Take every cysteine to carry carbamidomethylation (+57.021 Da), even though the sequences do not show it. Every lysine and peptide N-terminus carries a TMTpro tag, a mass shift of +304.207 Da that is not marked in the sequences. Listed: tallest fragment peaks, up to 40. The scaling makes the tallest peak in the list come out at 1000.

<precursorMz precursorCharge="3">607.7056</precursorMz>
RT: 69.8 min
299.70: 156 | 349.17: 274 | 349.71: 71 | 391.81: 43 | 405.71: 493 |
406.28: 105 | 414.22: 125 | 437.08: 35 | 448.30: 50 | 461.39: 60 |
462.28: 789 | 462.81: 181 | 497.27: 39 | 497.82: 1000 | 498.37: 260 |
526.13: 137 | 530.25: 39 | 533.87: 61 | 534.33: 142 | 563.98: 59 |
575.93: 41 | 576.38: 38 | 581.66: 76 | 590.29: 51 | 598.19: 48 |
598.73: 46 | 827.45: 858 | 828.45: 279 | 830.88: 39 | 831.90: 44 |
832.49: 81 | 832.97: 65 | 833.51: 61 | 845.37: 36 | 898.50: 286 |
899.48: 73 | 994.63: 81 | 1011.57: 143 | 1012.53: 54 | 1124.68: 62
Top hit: GVHVLLAPTVNLQR [very high, 99%]
Mods: only the fixed ones
Elemental formula: C76[13C]7H142N22[15N]2O21
Monoisotopic mass: 1820.0957 Da
Share of listed intensity explained: 73%
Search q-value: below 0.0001
Precursor neutral mass: 1820.095 Da
Order taken from the database: G1-V2, P8-V10, N11-R14
Marked peaks: 299.70 (b3 2+), 349.17 (b4 2+), 405.71 (b5 2+), 414.22 (y7 2+), 461.39 (b2), 462.28 (b6 2+), 497.82 (b7 2+), 530.25 (y4), 827.45 (y7), 828.45 (y7 isotope), 898.50 (y8), 899.48 (y8 isotope), 994.63 (b7), 1011.57 (y9), 1012.53 (y9 isotope), 1124.68 (y10)

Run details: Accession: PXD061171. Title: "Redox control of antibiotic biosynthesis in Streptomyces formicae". The sample material stems from Streptomyces formicae. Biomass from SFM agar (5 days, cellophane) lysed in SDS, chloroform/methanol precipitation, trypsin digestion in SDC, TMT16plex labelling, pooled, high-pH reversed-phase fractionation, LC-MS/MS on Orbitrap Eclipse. The proteins underwent trypsin digestion. Peptides were fragmented with CID and the spectra were recorded on Orbitrap Eclipse. Fragments were measured at unit resolution, so match them within 0.5 m/z.